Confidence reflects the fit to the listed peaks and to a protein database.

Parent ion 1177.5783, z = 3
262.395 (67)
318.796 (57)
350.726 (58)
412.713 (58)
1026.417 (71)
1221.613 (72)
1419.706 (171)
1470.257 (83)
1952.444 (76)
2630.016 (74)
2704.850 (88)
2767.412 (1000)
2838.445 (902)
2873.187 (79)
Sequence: SSSC(cam)TAVAPSSTANLGPGYDVFGLALDALYDRVR (60%) / another sequence or form (40%)
Precursor neutral mass: 3529.713 Da
Peak identities: 1419.706: y27 2+, 2767.412: y26, 2838.445: y27

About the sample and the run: Biological source: Nitrososphaera viennensis EN76. Conditions of this sample: strain: EN76; material: cells; treatment: copper limitation (TETA chelator); time: 13 days; extract: TRIzol protein extract. For digestion, trypsin was used. The experiment used Q Exactive Plus as its mass spectrometer. Fragment m/z values are singly charged equivalents where a charge could be assigned, and as recorded otherwise.